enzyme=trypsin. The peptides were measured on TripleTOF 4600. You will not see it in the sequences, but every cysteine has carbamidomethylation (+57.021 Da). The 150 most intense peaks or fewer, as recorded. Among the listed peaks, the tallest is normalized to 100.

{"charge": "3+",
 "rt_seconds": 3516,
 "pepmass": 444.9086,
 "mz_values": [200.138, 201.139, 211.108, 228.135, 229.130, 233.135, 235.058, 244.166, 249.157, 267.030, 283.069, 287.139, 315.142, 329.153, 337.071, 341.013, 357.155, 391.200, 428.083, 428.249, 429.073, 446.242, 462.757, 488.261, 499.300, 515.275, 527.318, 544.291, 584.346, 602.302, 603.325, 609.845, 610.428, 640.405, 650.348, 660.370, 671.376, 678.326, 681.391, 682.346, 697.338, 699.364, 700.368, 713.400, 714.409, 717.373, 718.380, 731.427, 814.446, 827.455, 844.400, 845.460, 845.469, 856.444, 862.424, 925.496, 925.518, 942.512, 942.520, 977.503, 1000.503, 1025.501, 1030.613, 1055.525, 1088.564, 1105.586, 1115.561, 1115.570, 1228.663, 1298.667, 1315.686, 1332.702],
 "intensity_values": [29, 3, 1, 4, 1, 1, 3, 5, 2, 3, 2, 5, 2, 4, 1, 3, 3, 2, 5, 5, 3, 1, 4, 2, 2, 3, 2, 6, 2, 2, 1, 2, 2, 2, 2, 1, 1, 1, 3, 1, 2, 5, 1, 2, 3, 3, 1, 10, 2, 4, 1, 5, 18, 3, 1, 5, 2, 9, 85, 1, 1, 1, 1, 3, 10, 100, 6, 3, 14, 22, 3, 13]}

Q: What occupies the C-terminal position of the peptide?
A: Lysine, i.e. K.

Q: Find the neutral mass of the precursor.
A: Neutral mass: 1331.704 Da; formula: (m/z − 1.00728) × 3.

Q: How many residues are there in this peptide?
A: It has 11 residues.

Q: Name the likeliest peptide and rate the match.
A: NIYPNFRPSPK [99%]

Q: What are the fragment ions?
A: y9 1105.586, a2 200.138, y6 731.427, y9-NH3 1088.564, y8 942.512, y9-H2O++ 544.291, PNFRPS internal 699.364, y7 845.460, y8-NH3 925.496, y2 244.166, y4 428.249, y7-H2O 827.455, b2 228.135, y8-H2O++ 462.757, PNFR internal 515.275, y6-NH3 714.409, b3 391.200, b5 602.302, y10++ 609.845, y6-H2O 713.400, y5 584.346, b4 488.261, b2-NH3 211.108, PNFRPS internal isotope 700.368

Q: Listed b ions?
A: b2, b3, b4 and b5.